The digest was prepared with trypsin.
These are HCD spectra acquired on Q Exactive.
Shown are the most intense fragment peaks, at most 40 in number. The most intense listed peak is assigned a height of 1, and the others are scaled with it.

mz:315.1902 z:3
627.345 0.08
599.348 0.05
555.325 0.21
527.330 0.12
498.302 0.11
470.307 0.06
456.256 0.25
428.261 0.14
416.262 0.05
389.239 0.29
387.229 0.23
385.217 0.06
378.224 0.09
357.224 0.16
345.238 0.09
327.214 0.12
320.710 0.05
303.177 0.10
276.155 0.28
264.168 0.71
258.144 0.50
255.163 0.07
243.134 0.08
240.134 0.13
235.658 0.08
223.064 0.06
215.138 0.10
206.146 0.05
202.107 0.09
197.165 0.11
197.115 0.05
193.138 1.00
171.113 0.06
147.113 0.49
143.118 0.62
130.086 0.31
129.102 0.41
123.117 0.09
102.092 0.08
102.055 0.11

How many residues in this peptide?
Residue count: 8.

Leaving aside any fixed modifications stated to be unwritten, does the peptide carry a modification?
Nope.

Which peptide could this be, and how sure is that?
GLREVIEK
Confidence: 99%

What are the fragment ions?
102.055  immonium E
129.102  y1-18
130.086  y1-17
143.118  a2
147.113  y1
171.113  b2
215.138  internal-IE-28
243.134  internal-IE
258.144  y2-18
276.155  y2
327.214  b3
378.224  y6-18^2
385.217  internal-REV
387.229  y6^2
389.239  y3
428.261  a4
456.256  b4
498.302  internal-LREV
527.330  a5
555.325  b5

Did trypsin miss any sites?
The count is 1, after R3.

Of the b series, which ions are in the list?
b2, b3, b4 and b5.

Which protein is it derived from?
Phospholipid transfer protein (PLTP, F6RAY8), residues 487 to 494 (not unique: other genes encoding it, 1).

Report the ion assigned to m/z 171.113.
The signal at m/z 171.113 is annotated b2: the first 2 residues (GL), charge 1+.